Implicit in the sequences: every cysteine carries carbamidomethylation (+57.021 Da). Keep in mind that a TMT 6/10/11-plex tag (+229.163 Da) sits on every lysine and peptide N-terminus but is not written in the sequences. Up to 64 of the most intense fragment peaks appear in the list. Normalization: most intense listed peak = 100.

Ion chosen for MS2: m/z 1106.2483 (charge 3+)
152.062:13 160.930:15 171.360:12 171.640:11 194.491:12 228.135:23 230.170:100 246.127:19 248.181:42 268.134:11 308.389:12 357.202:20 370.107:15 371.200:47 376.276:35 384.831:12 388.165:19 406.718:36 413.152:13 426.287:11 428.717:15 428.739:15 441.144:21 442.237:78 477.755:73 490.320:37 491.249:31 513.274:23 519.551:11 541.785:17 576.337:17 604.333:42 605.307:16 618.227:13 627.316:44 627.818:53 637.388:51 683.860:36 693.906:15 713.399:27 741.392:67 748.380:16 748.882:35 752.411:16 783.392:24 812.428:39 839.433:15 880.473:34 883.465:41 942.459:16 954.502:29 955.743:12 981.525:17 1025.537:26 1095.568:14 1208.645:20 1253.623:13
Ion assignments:
376.276  y1 +K
490.320  y2 +N
637.388  y3 +F
752.411  y4 +D
880.473  y6 +GA
981.525  y7 +T
1095.568  y8 +N
1208.645  y9 +L
491.249  b2 +TC
604.333  b3 +L
741.392  b4 +H
371.200  b4^2
812.428  b5 +A
406.718  b5^2
883.465  b6 +A
442.237  b6^2
954.502  b7 +A
477.755  b7^2
1025.537  b8 +A
513.274  b8^2
541.785  b9^2 +G
1253.623  b11 +GN
627.316  b11^2
683.860  b12^2 +L
748.380  b13^2 +E
576.337  a3
713.399  a4
228.135  internal-NL
388.165  internal-CLN
230.170  intact tag
627.818  b11^2+i
First choice: TCLHAAAAGGNLECLNLLLNTGADFNK
Conf.: confident
Lower-ranked matches: n/a
Mods: only the fixed ones
Chemical formula: C137[13C]8H236N38[15N]2O44S2
Error: +3.6 ppm
Explained intensity: 73%
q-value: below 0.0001
Source protein: Serine/threonine-protein phosphatase 6 regulatory ankyrin repeat subunit A (Ankrd28, Q505D1)
Location: 407-433
Protein's organism: Mus musculus
Observed mass: 3315.723 Da

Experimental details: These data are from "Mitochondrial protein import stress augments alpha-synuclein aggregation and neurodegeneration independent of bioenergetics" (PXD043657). The sample was taken from Mus musculus. The sample: material: spinal cord, Triton X-100 insoluble fraction; extract: 0.5% Triton X-100 insoluble fraction. For digestion, trypsin was used. The instrument in this experiment was Orbitrap Fusion Lumos.